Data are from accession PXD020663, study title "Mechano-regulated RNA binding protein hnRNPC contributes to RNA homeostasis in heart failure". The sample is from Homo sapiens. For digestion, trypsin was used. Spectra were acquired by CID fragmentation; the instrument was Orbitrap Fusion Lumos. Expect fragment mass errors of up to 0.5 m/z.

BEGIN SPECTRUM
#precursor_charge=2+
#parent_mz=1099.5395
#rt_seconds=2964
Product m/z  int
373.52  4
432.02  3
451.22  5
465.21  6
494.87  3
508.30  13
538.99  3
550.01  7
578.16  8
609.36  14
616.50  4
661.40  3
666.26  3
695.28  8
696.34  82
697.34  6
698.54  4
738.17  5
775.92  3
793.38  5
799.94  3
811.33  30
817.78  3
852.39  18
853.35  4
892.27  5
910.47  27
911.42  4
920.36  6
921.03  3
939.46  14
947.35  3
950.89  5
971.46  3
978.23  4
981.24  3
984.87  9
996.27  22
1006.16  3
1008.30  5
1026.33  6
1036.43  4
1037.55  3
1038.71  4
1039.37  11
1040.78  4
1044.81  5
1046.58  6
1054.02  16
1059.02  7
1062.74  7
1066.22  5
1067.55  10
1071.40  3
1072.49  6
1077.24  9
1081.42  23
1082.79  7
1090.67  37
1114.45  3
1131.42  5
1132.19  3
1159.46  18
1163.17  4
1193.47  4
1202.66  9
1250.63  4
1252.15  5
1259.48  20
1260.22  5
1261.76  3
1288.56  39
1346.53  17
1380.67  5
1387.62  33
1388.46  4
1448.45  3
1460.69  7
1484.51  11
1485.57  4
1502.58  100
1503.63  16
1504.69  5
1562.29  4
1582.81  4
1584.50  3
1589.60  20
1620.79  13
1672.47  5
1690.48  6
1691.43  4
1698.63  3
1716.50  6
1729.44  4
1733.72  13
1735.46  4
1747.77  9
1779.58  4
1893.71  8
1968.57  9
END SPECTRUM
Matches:
1) (tmtpro)-C(cam)IC(cam)NSGYEVDSTGK(tmtpro) (very strong, 99%)
Mods: a TMTpro tag on the N-terminus, carbamidomethylation on C1, carbamidomethylation on C3 and a TMTpro tag on K14
Formula: C79[13C]14H150N20[15N]4O32S2
Mass error: +0.2 ppm
Matched intensity: 66%
Bond coverage: 13 of 13
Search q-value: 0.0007
Taxon: Homo sapiens
Measured neutral mass: 2197.064 Da
Interpreted peaks:
b10: 1502.58
y4: 696.34
b8: 1288.56
prec-H2O^2+: 1090.67
b9: 1387.62
y5: 811.33
y6: 910.47
b6: 996.27
y9: 1259.48
b11: 1589.60
b4: 852.39
b7: 1159.46
y10: 1346.53
b10 M+1: 1503.63
y3: 609.36
b5: 939.46
y13: 1733.72
y12: 1620.79
y2: 508.30
b10-H2O: 1484.51
y7: 1039.37
b13: 1747.77
y8: 1202.66
b2: 578.16
y11: 1460.69
y4 M+1: 697.34
b1: 465.21
b12: 1690.48
b3: 738.17
y5-H2O: 793.38
a7: 1131.42
y1: 451.22
b9 M+1: 1388.46
b12 M+1: 1691.43
b4 M+1: 853.35